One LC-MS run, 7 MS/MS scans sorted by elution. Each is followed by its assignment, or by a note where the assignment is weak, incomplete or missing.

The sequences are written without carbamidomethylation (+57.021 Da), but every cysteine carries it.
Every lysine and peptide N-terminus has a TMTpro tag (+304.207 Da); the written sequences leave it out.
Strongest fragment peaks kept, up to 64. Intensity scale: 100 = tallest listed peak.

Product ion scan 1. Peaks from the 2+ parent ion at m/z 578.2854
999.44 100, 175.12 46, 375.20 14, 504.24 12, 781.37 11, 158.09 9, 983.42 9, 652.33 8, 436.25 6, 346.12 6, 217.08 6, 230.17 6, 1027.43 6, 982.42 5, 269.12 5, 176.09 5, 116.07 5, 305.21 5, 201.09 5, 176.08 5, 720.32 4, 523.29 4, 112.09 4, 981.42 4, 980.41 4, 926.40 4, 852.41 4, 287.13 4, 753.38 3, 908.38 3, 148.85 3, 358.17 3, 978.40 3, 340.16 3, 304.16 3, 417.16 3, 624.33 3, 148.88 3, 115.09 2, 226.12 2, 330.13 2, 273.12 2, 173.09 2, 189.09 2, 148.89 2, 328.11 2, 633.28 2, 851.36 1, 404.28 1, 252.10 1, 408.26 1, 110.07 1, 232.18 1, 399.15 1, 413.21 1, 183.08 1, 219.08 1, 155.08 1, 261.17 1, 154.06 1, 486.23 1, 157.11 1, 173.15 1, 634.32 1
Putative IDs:
#1 MSEEAER (prob. 99%)
Chemical formula: C40[13C]7H79N11[15N]2O18S
Calculated mass: 1154.5562 Da
Assigned peaks: 112.09 is imm(R-NH3), 157.11 is y_1-H2O+, 158.09 is y_1-NH3+, 175.12 is y_1+, 287.13 is y_2-NH3+, 304.16 is y_2+, 305.21 is cleaved tag, 328.11 is internal SEE-H2O, 330.13 is internal EEA, 346.12 is internal SEE, 358.17 is y_3-NH3+, 375.20 is y_3+, 408.26 is a_1+, 417.16 is internal SEEA, 436.25 is b_1+, 486.23 is y_4-H2O+, 504.24 is y_4+, 523.29 is b_2+, 624.33 is a_3+, 633.28 is y_5+, 634.32 is b_3-H2O+, 652.33 is b_3+, 720.32 is y_6+, 753.38 is a_4+, 781.37 is b_4+, 852.41 is b_5+

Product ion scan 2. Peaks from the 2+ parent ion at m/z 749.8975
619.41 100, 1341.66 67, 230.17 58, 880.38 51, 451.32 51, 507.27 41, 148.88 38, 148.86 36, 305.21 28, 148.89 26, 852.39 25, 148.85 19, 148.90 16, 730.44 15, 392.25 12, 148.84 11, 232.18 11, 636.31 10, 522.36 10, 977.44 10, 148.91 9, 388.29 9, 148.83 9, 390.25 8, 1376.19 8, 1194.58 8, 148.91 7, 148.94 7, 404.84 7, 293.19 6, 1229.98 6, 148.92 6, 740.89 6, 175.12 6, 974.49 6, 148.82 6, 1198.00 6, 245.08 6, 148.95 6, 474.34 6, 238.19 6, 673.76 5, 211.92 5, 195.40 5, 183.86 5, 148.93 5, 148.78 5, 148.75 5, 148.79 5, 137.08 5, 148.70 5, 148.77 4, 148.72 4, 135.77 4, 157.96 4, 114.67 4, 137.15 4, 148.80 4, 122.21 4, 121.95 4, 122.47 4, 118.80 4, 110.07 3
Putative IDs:
#1 SDEDEPAK (prob. 99%)
Chemical formula: C51[13C]14H105N11[15N]4O24
Calculated mass: 1497.7808 Da
Assigned peaks: 305.21 is cleaved tag, 392.25 is b_1+, 451.32 is y_1+, 507.27 is b_2+, 522.36 is y_2+, 619.41 is y_3+, 636.31 is b_3+, 730.44 is y_4-H2O+, 740.89 is prec-H2O++, 852.39 is a_5+, 880.38 is b_5+, 977.44 is b_6+

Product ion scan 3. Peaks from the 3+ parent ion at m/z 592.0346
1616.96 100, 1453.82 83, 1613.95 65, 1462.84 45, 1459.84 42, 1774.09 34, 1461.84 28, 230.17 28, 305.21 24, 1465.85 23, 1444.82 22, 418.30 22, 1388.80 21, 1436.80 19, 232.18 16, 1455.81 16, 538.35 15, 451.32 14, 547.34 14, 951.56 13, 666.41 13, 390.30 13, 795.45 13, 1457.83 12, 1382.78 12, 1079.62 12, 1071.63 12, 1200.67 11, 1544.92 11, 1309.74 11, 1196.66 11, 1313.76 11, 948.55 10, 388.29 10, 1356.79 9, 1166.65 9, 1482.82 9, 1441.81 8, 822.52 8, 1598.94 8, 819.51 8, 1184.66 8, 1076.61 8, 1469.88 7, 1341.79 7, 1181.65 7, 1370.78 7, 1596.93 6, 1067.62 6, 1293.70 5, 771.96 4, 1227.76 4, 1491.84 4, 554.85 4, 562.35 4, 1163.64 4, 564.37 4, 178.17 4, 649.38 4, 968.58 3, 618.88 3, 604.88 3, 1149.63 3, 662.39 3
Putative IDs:
#1 IEKEQSK (prob. 90%)
Chemical formula: C60[13C]21H139N13[15N]6O23
Calculated mass: 1773.0818 Da
Assigned peaks: 305.21 is cleaved tag, 390.30 is a_1+, 418.30 is b_1+, 451.32 is y_1+, 538.35 is y_2+, 547.34 is b_2+, 554.85 is b_4++, 618.88 is b_5++, 649.38 is y_3-NH3+, 662.39 is b_6++, 666.41 is y_3+, 795.45 is y_4+, 1227.76 is y_5+, 1356.79 is y_6+, 1774.09 is prec+

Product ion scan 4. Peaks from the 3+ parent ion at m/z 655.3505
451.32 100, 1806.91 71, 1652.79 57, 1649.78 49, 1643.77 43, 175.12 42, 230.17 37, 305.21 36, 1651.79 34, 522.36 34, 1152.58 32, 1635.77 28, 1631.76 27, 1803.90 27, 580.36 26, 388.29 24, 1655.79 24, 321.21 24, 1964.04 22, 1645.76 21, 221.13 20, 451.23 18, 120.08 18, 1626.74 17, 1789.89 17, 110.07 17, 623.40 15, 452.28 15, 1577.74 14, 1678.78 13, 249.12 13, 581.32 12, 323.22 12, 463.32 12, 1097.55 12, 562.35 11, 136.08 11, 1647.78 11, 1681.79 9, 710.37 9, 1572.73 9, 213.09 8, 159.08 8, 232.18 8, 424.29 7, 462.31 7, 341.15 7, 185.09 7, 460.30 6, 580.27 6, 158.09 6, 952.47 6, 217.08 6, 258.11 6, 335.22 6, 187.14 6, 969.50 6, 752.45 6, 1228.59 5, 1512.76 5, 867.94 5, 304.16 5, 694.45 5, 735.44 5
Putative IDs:
#1 FEENQKEFER (prob. 90%)
Chemical formula: C75[13C]14H136N18[15N]4O27
Calculated mass: 1963.0296 Da
Assigned peaks: 120.08 is imm(F), 158.09 is y_1-NH3+, 175.12 is y_1+, 304.16 is y_2+, 305.21 is cleaved tag, 424.29 is a_1+, 451.23 is y_3+, 452.28 is b_1+, 580.27 is y_4+, 581.32 is b_2+, 710.37 is b_3+, 952.47 is b_5+, 1512.76 is y_9+, 1964.04 is prec+

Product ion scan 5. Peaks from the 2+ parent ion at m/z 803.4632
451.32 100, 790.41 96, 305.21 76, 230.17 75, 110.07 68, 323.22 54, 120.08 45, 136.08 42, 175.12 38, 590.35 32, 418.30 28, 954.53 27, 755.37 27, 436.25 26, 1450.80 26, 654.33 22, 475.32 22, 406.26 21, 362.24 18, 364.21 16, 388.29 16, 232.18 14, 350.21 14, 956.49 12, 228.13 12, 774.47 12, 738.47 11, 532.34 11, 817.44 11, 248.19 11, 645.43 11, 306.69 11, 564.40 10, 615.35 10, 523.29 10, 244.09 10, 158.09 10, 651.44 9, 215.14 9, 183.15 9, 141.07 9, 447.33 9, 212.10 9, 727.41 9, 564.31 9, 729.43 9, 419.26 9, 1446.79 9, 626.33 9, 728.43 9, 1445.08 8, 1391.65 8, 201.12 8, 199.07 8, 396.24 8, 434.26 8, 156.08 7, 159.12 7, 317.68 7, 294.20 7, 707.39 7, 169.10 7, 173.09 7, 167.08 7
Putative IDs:
#1 MSMTLSSLK (prob. 99%)
Chemical formula: C57[13C]14H126N12[15N]4O20S2
Calculated mass: 1604.9127 Da
Assigned peaks: 305.21 is cleaved tag, 436.25 is b_1+, 451.32 is y_1+, 523.29 is b_2+, 564.40 is y_2+, 626.33 is a_3+, 651.44 is y_3+, 654.33 is b_3+, 738.47 is y_4+, 755.37 is b_4+

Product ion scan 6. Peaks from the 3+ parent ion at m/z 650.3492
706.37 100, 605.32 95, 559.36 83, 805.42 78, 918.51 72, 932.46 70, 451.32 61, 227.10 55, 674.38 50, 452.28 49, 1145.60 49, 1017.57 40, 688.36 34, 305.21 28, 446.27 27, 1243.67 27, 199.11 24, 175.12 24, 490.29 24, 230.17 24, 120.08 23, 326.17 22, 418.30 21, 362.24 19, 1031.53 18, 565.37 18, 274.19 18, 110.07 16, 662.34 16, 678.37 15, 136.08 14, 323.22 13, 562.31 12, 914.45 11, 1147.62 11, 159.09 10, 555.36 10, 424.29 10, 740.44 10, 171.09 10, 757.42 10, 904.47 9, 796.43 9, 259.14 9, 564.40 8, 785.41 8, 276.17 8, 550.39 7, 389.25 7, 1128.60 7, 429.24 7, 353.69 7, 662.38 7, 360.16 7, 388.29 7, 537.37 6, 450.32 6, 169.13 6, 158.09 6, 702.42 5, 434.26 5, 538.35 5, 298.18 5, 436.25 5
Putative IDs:
#1 GQDTPEVLMDIGLTR (prob. 99%)
Chemical formula: C77[13C]7H142N20[15N]2O28S
Calculated mass: 1948.0260 Da
Assigned peaks: 158.09 is y_1-NH3+, 175.12 is y_1+, 199.11 is internal TP, 227.10 is internal PE, 259.14 is y_2-NH3+, 276.17 is y_2+, 305.21 is cleaved tag, 326.17 is internal PEV, 360.16 is internal LMD, 362.24 is b_1+, 389.25 is y_3+, 429.24 is y_4-NH3+, 446.27 is y_4+, 490.29 is b_2+, 559.36 is y_5+, 605.32 is b_3+, 674.38 is y_6+, 678.37 is a_4+, 688.36 is b_4-H2O+, 706.37 is b_4+, 785.41 is b_5-H2O+, 805.42 is y_7+, 904.47 is a_6+, 914.45 is b_6-H2O+, 918.51 is y_8+, 932.46 is b_6+, 1017.57 is y_9+, 1031.53 is b_7+, 1128.60 is y_10-H2O+, 1243.67 is y_11+

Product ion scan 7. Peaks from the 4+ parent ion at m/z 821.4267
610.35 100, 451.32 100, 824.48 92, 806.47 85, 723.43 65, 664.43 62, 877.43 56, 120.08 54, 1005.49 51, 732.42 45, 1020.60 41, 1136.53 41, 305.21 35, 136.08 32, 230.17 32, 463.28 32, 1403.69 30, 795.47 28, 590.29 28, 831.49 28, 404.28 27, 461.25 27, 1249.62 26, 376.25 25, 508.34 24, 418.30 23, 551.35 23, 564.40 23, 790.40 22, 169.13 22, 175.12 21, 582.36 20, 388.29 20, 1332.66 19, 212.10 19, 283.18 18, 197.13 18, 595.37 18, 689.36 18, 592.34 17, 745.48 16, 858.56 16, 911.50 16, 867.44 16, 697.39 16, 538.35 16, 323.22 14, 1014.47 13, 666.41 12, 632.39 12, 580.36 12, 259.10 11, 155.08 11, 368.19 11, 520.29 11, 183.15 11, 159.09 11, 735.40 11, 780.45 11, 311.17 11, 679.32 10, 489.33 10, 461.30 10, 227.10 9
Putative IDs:
#1 ASFITPVPGGVGPMTVAM(ox)LMQSTVESAQR (prob. 55%)
#2 ASFITPVPGGVGPM(ox)TVAMLMQSTVESAQR (prob. 45%)
Assigned peaks (first sequence): 120.08 is imm(F), 155.08 is internal PG, 169.13 is internal PV-CO, 175.12 is y_1+, 197.13 is internal PV, 212.10 is internal PGG, 305.21 is cleaved tag, 311.17 is internal VPGG, 368.19 is internal PGGVG, 376.25 is b_1+, 461.25 is y_4+, 463.28 is b_2+, 582.36 is a_3+, 590.29 is y_5+, 592.34 is b_3-H2O+, 610.35 is b_3+, 689.36 is y_6+, 723.43 is b_4+, 790.40 is y_7+, 806.47 is b_5-H2O+, 824.48 is b_5+, 877.43 is y_8+, 1005.49 is y_9+, 1020.60 is b_7+, 1136.53 is y_10+, 1249.62 is y_11+, 1332.66 is y_12-CH4SO+, 1403.69 is y_13-CH4SO+

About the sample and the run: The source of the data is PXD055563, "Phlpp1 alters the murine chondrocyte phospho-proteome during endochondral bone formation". Species of origin: Mus musculus. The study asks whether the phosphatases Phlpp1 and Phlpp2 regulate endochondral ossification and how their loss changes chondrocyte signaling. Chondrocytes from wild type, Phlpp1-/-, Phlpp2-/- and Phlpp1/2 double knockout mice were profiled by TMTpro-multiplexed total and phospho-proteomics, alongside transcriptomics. The sample: material: chondrocytes; extract: total protein (unenriched); fraction: 09. Digestion of the proteins employed trypsin. Mass spectrometer: Orbitrap Fusion Lumos.